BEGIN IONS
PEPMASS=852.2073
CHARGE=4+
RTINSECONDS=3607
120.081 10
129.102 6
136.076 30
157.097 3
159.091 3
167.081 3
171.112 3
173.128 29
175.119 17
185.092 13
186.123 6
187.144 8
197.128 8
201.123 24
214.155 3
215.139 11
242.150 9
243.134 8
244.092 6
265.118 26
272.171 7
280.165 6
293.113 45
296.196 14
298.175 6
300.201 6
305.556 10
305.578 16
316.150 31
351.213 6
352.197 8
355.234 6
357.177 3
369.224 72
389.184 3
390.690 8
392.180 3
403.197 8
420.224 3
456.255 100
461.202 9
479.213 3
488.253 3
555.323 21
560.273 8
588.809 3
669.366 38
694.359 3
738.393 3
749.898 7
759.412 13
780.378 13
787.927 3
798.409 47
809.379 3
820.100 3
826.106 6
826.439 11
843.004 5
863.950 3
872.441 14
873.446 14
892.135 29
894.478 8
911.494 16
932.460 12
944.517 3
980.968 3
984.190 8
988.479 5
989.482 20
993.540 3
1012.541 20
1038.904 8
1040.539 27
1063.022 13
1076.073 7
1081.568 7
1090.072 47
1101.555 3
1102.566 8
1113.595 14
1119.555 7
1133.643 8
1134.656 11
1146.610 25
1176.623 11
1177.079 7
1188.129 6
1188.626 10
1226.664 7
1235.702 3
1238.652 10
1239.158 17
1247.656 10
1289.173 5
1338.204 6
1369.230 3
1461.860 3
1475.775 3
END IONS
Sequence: YEVSVYALKDTLTSRPAQGVITTLENVSPPR as its M+1 isotope
Assignment confidence: fairly high, 90%
Modifications: none
Elemental formula: C151H246N40O49
Protein's organism: Mus musculus
Ion assignments: 129.10 is int(GV-CO); 136.08 is Imm-Y; 157.10 is int(GV); 167.08 is int(SP-H2O); 175.12 is y1; 185.09 is int(SP); 187.14 is int(TL-CO); 197.13 is int(TL-H2O); 215.14 is int(TL); 243.13 is int(LE); 244.09 is int(EN); 265.12 is a2; 272.17 is y2; 293.11 is b2; 316.15 is int(EVS); 351.21 is y3-H2O; 352.20 is y3-NH3; 357.18 is int(LEN); 369.22 is y3; 392.18 is b3; 456.26 is y4; 461.20 is b4-H2O; 479.21 is b4; 555.32 is y5; 560.27 is b5-H2O; 669.37 is y6; 798.41 is y7; 863.95 is b15 2+; 911.49 is y8; 1012.54 is y9; 1040.54 is b19 2+; 1090.07 is b20 2+; 1113.60 is y10; 1146.61 is b21 2+; 1176.62 is y22 2+; 1188.13 is b22-H2O 2+; 1188.63 is b22-NH3 2+; 1226.66 is y11; 1238.65 is b23-H2O 2+; 1239.16 is b23-NH3 2+; 1247.66 is b23 2+

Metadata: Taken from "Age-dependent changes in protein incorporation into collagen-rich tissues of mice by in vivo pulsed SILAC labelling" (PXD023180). The sample under study is from Mus musculus. Sample conditions: treatment: pulsed SILAC heavy lysine diet. The peptides result from digestion with trypsin. Fragmentation mode: HCD.